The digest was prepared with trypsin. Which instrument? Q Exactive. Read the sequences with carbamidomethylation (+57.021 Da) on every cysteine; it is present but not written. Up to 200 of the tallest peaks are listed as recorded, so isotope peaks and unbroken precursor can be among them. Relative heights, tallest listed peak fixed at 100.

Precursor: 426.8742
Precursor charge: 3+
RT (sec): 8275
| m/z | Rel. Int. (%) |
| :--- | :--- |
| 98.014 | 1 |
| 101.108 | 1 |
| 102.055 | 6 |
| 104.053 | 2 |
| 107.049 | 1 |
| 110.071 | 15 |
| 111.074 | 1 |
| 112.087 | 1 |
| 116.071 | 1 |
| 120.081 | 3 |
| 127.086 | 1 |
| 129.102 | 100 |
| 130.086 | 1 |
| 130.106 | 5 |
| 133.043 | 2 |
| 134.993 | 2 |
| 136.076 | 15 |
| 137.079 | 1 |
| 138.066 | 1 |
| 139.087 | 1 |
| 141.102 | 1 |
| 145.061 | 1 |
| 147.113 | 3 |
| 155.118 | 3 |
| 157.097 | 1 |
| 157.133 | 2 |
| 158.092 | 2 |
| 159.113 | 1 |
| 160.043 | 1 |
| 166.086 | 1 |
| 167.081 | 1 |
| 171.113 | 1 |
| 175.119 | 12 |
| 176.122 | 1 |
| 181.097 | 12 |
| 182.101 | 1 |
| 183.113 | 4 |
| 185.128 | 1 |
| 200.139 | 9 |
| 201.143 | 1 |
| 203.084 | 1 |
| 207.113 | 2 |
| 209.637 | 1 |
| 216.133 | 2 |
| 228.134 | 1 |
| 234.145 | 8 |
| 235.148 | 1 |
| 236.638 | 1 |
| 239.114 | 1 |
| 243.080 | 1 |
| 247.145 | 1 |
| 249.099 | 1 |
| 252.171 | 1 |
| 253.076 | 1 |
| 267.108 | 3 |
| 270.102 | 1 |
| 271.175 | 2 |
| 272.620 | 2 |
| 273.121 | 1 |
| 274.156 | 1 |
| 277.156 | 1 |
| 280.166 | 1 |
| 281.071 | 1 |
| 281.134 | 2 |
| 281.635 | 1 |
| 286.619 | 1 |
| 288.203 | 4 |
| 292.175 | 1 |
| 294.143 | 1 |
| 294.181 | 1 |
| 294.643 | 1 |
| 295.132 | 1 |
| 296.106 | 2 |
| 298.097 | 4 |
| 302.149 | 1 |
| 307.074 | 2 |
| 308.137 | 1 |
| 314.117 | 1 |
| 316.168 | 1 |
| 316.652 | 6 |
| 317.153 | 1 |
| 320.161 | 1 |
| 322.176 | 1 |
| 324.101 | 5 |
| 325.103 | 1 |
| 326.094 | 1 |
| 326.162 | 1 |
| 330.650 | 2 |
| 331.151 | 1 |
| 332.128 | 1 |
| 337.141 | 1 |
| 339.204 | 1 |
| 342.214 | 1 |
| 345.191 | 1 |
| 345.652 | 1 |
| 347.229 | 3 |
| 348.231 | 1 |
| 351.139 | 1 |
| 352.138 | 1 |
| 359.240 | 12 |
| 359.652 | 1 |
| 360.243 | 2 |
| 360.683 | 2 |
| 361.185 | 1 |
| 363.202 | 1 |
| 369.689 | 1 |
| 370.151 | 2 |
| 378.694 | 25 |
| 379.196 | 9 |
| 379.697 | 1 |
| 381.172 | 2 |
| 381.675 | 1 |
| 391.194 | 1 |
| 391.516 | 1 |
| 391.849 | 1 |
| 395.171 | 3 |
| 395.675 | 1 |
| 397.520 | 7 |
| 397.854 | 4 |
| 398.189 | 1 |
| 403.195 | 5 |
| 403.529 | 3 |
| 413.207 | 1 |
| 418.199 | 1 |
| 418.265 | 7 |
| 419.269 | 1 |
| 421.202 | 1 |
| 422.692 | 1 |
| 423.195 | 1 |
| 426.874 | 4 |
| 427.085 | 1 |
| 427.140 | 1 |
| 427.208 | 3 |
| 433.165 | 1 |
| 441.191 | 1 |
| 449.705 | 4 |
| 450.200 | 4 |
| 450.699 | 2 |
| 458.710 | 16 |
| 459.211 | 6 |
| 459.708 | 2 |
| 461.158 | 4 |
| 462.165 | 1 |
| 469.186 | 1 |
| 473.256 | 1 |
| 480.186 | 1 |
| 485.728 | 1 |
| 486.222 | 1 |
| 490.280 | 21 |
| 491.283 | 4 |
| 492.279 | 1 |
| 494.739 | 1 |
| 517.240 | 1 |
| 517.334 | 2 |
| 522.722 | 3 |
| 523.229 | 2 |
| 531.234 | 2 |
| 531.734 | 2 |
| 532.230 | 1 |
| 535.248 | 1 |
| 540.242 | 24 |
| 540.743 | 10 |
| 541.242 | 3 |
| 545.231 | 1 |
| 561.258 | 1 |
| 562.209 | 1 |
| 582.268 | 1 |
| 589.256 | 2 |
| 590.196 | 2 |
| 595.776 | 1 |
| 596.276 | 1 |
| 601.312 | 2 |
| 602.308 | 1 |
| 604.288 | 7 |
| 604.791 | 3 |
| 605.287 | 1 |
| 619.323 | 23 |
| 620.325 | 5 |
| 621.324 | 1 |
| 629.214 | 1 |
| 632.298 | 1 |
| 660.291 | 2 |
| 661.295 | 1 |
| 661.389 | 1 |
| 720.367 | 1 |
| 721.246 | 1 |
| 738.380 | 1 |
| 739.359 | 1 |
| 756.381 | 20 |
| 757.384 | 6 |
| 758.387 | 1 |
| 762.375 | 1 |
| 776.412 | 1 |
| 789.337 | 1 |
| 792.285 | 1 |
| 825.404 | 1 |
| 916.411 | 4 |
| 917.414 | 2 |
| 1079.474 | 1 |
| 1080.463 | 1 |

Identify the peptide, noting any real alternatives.
AKYCHEMALR
Confidence in the match: 0.99

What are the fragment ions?
y6^2 378.694; y8^2 540.242; y5 619.323; y4 490.280; y6 756.381; y7^2 458.710; immonium H 110.071; immonium Y 136.076; y1 175.119; y3 359.240; y8^2+i 540.743; b2 200.139; y6^2+i 379.196; y9^2 604.288; y6+i 757.384; immonium E 102.055; y7^2+i 459.211; y5+i 620.325; y9^3 403.195; internal-YC 324.101; y4+i 491.283; y7 916.411; y7-17^2 450.200; prec^3 426.874; internal-CH 298.097; internal-YCH 461.158; y7-18^2 449.705; y2 288.203; b2-17 183.113; y9^2+i 604.791; prec^3+i 427.208; y8^2+2i 541.242; y9^3+i 403.529; b6^2 395.171; internal-HE 267.108; b5^2 330.650; b5 660.291; y8-18^2 531.234; y1-17 158.092; y2-17 271.175; y8-18^2+i 531.734; internal-AL-28 157.133; internal-YC-28 296.106; y7+i 917.414; y5-18 601.312; internal-KYCH 589.256; y3+i 360.243; immonium C(cam) 133.043; y7^2+2i 459.708; y7-17^2+i 450.699; immonium M 104.053; internal-CHE 427.140; y9-17^2 595.776; y6^2+2i 379.697; internal-AL 185.128; y8 1079.474; y9-17^2+i 596.276; immonium K 101.108; y3-17 342.214; y6+2i 758.387; internal-CH-28 270.102; immonium R-17 112.087; y9^2+2i 605.287; immonium Y+i 137.079; y6-17 739.359; b5^2+i 331.151; y4-17 473.256; b3-18 345.191; internal-HE-18 249.099; b3 363.202; y5+2i 621.324; internal-HE-28 239.114; b6^2+i 395.675; internal-YC+i 325.103; a5 632.298; internal-YCH+i 462.165; internal-MAL 316.168; b5+i 661.295; internal-HEMA 469.186; internal-EMA 332.128; y1+i 176.122; internal-EMA-18 314.117; b2+i 201.143; b6 789.337; internal-MA 203.084; immonium H+i 111.074; prec-17^3 421.202; y6-18^2 369.689